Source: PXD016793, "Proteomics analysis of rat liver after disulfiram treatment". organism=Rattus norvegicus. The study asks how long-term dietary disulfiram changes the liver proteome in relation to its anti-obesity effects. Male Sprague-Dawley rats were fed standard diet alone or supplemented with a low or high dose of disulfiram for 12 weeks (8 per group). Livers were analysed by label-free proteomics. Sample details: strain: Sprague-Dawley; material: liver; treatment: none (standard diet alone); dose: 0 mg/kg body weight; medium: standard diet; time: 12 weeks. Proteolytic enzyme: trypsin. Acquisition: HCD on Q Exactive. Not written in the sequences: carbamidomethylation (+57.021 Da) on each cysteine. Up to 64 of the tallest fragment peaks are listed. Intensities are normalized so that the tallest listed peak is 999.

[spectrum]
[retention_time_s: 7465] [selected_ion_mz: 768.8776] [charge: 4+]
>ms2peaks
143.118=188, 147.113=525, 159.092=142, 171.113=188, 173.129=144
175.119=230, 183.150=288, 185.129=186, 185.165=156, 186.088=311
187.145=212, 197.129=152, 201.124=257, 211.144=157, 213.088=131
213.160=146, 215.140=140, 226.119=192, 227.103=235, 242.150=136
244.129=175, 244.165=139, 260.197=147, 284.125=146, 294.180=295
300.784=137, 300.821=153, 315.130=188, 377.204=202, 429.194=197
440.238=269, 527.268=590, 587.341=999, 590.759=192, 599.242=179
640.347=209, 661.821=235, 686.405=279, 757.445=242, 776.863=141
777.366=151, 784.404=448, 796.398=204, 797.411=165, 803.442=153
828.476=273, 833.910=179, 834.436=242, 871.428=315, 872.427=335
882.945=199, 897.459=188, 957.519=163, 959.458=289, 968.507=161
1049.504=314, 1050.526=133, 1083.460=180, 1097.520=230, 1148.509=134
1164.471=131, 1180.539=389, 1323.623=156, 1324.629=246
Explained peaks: [(147.113, "y1"), (377.204, "y3"), (587.341, "y5"), (686.405, "y6"), (757.445, "y7"), (828.476, "y8"), (957.519, "y9"), (429.194, "b3"), (871.428, "b7"), (1097.520, "b9"), (242.150, "int AAV"), (284.125, "int EPG"), (599.242, "int PGEWE"), (159.092, "immonium W"), (872.427, "b7 iso1")]
Best match: YQHVIETPEPGEWELSGYEAAVPITEK
Estimated confidence: 0.90
Close rivals: none
Modifications: none
Theoretical neutral mass: 3071.4764 Da
Precursor error: +1.6 ppm
Protein: Glucokinase regulatory protein (Gckr, Q07071)
Species: Rattus norvegicus
Precursor neutral mass: 3071.481 Da
Order not shown by the fragments: Y1-H3, V4-T7, P8-E9, P10-Y18, P23-I24, T25-E26